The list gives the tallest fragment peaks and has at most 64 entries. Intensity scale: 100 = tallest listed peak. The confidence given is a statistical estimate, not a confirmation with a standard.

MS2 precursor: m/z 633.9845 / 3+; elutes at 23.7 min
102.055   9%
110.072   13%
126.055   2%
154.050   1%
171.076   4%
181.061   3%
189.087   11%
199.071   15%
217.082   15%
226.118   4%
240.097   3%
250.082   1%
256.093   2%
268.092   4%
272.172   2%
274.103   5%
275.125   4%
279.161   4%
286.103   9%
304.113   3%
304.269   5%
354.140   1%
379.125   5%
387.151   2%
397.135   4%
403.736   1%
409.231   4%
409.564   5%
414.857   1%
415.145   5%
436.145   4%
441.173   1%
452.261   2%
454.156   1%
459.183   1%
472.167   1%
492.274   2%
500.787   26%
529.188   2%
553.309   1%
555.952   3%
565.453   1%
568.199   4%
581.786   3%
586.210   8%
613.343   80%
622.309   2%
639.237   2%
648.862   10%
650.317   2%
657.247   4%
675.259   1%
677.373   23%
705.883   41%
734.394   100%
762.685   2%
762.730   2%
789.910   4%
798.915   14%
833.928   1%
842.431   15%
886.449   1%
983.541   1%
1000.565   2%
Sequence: ESSEGGGAPQPPPRPPSPR (confidence 0.99)
Formula: C80H126N26O28
Precursor error: +4.3 ppm
Explained intensity: 81%
Protein: SH3 and multiple ankyrin repeat domains protein 1 (SHANK1, Q9Y566)
Position in protein: 1366-1384
Matched peaks:
a1: 102.055
a2: 189.087
b2-H2O: 199.071
b2: 217.082
int PQ: 226.118
int SEG-H2O: 256.093
y2: 272.172
int SEG: 274.103
b3-H2O: 286.103
b3: 304.113
y7 2+: 403.736
b4-H2O: 415.145
y8 2+: 452.261
b5-H2O: 472.167
y9-NH3 2+: 492.274
y9 2+: 500.787
b6-H2O: 529.188
y5: 553.309
b7-H2O: 586.210
y11 2+: 613.343
y12 2+: 648.862
b8-H2O: 657.247
b8: 675.259
y13 2+: 677.373
y14 2+: 705.883
y15 2+: 734.394
y16-H2O 2+: 789.910
y16 2+: 798.915
y17 2+: 842.431
y9-NH3: 983.541
y9: 1000.565

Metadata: The sample originates from Homo sapiens. Experimental condition: strain: U2OS; material: cells; extract: SUMO-modified peptides enriched; method: Q Exactive HF, fractionated; fraction: fraction 3. Proteins were subjected to digestion with trypsin. Fragmentation used: HCD.